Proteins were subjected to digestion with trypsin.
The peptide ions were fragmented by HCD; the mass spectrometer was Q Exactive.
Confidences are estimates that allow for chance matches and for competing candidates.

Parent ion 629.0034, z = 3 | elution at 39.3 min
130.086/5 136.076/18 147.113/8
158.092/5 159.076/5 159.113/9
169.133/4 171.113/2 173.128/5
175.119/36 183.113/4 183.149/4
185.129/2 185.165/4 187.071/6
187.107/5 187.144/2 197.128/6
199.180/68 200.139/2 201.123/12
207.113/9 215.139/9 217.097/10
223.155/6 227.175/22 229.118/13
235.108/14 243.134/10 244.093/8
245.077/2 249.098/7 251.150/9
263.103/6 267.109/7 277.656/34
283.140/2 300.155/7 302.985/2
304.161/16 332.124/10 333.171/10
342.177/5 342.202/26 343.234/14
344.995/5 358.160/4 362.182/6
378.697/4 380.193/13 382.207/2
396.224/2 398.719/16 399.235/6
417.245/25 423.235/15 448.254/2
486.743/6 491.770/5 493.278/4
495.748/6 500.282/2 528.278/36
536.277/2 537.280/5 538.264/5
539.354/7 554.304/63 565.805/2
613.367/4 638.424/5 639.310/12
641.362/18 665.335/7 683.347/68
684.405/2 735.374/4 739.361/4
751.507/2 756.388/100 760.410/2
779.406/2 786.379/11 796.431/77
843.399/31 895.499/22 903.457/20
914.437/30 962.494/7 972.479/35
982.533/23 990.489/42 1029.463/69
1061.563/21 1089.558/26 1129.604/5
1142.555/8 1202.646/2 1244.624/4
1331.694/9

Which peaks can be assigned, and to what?
ion	m/z
y1 +R	175.12
y2 +E	304.16
y3 +I	417.25
y4 +H	554.30
y4^2	277.66
y5 +E	683.35
y5^2	342.18
y6 +L	796.43
y6^2	398.72
y7 +V	895.50
y7^2	448.25
y8 +S	982.53
y8^2	491.77
y9 +F	1129.60
y10 +D	1244.62
b3 +RLE	399.24
b4 +E	528.28
b5 +I	641.36
b6 +D	756.39
b6^2	378.70
b7 +F	903.46
b8 +S	990.49
b8^2	495.75
b9 +V	1089.56
b10 +L	1202.65
b11 +E	1331.69
y1-NH3	158.09
y4-NH3	537.28
y5-H2O	665.34
y5-H2O^2	333.17
y6-NH3	779.41
y12-NH3^2	735.37
b3-NH3	382.21
b6-NH3	739.36
b8-H2O	972.48
b8-H2O^2	486.74
b9-H2O^2	536.28
a4	500.28
a5	613.37
a8	962.49
a9	1061.56
SV-CO internal	159.11
SV internal	187.11
ID-CO internal	201.12
FS-CO internal	207.11
LE-CO internal	215.14
FS-H2O internal	217.10
HI-CO internal	223.16
ID internal	229.12
FS internal	235.11
LE internal	243.13
EH-H2O internal	249.10
HI internal	251.15
DF internal	263.10
EH internal	267.11
VLE internal	342.20
EID internal	358.16
LEH-H2O internal	362.18
LEH internal	380.19
LEHI internal	493.28

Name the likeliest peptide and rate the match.
RLEEIDFSVLEHIER
Confidence: very high, 99%

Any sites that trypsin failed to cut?
The count is 1, after R1.

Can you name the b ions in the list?
b3, b4, b5, b6, b7, b8, b9, b10 and b11.

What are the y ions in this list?
y1, y2, y3, y4, y5, y6, y7, y8, y9 and y10.

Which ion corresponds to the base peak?
You are looking at b6 at m/z 756.388, which corresponds to the first 6 residues (RLEEID), charge 1+.